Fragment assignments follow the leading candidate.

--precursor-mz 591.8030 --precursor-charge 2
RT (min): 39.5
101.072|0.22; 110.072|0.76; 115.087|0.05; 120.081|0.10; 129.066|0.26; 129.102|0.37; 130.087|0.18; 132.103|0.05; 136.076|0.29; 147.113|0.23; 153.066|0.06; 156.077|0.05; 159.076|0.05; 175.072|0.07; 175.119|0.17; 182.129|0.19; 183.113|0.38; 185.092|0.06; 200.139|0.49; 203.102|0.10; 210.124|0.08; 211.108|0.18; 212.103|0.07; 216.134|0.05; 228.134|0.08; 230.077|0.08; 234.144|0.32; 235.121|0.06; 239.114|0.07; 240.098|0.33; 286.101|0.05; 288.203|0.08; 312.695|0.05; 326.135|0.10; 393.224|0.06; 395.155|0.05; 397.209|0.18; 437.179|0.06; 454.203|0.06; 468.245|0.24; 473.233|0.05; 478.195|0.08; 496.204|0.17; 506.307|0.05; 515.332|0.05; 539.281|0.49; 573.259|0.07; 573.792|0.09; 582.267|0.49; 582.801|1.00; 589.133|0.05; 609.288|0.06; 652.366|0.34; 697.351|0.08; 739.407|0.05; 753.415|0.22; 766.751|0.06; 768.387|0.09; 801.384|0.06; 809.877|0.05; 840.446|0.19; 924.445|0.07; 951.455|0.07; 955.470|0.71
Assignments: 147.113: y1 +K, 234.144: y2 +S, 397.209: y3 +Y, 468.245: y4 +A, 539.281: y5 +A, 652.366: y6 +L, 753.415: y7 +T, 840.446: y8 +S, 955.470: y9 +D, 228.134: b2 +QV, 129.102: y1-18, 130.087: y1-17, 216.134: y2-18, 210.124: b2-18, 211.108: b2-17, 326.135: b3-17, 697.351: b7-18, 768.387: b8-18, 101.072: a1, 200.139: a2, 582.801: p-18(2+), 136.076: imm(Y)
Sequences that fit:
- QVDSTLAAYSK	0.99
Share of listed intensity explained: 55% | Bond coverage: 9 of 10 | Organism: Homo sapiens | Observed mass: 1181.591 Da

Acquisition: The sample was prepared from Homo sapiens. Recorded for this sample: strain: U2OS; material: cells; method: Q Exactive HF. Enzyme: trypsin. Fragmentation: HCD.